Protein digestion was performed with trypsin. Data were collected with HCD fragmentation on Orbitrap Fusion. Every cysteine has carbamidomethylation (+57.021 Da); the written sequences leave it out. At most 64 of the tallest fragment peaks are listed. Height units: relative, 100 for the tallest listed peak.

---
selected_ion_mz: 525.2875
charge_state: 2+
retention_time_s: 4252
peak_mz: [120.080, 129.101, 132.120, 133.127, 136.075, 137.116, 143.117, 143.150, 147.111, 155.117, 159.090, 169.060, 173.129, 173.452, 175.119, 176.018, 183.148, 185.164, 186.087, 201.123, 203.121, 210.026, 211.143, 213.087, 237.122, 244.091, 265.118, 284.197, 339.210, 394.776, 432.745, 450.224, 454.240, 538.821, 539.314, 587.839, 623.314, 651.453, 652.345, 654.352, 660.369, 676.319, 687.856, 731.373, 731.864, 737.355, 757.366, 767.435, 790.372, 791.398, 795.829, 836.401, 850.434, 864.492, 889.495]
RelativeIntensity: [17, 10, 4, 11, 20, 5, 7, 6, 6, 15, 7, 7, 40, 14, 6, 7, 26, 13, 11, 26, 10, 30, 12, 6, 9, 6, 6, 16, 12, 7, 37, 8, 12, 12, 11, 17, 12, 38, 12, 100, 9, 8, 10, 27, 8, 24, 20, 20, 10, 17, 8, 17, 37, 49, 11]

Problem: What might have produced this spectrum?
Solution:
- ANPLSLDSAR[+6.0201] (almost certain)

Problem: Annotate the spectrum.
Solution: y3+ (339.210), y4+ (454.240), y6+ (654.352), y7+ (767.435), y8+ (864.492), y8++ (432.745), b2+ (186.087), b2-NH3+ (169.060)

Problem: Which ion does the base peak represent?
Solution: You are looking at y6+ at m/z 654.352, which corresponds to the last 6 residues (SLDSAR), charge 1+.

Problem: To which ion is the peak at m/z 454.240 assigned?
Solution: Peak m/z 454.240 -> y4+: the last 4 residues (DSAR), charge 1+.

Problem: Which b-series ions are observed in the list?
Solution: b2.